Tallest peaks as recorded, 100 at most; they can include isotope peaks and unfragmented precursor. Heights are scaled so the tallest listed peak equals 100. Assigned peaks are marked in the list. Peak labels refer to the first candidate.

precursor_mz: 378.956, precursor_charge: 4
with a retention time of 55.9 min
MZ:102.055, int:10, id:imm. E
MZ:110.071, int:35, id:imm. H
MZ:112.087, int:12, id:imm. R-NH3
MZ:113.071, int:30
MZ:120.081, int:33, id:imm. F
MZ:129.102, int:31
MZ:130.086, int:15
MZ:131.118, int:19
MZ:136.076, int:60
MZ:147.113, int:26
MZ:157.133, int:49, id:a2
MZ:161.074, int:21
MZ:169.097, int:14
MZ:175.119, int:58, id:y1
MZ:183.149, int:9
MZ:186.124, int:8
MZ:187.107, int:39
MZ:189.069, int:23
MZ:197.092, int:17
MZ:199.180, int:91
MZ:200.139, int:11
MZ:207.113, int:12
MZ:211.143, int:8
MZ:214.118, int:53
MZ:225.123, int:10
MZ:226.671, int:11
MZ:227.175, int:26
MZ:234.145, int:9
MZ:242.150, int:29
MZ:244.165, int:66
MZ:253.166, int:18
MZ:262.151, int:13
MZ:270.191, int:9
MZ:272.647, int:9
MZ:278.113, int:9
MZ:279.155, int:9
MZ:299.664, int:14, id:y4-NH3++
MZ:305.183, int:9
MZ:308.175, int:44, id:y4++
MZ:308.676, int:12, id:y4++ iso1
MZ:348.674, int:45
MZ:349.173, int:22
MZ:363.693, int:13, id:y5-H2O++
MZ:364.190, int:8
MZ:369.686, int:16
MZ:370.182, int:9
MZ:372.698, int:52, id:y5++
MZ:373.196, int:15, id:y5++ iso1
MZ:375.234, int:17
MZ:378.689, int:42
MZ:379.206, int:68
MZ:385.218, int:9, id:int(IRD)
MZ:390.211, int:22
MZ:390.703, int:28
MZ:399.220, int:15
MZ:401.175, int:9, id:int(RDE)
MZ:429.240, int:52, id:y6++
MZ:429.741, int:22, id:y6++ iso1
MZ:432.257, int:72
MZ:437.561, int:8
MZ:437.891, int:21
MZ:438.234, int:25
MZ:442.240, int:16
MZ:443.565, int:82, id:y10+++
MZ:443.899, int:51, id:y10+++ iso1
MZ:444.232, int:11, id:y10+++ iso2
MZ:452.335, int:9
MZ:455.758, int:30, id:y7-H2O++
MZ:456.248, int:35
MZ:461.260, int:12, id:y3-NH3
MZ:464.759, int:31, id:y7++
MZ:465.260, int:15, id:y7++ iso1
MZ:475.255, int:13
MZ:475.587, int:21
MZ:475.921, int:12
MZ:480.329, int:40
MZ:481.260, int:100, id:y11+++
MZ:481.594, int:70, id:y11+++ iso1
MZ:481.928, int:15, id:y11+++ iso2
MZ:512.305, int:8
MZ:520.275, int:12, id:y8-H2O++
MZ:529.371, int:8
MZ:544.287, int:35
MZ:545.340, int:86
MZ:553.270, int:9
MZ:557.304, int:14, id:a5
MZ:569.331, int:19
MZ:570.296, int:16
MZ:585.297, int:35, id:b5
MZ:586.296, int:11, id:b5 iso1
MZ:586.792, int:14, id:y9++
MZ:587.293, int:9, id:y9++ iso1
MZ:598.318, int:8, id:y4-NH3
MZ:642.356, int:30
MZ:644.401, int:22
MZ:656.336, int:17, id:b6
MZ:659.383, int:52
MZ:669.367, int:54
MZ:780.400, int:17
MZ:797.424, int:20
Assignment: AIRDEAIEHFRR
Est. probability: 0.99
Mods: none
Share of listed intensity explained: 37%
Protein: Complex I intermediate-associated protein 30, mitochondrial (Ndufaf1, Q9CWX2)
Position in protein: 86-97
Organism: Mus musculus
Measured neutral mass: 1511.795 Da

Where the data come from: This one is from Mus musculus. Conditions of this sample: genotype: wild type; material: heart; extract: integral membrane fraction (carbonate-extracted); time: adult. The protease here was trypsin.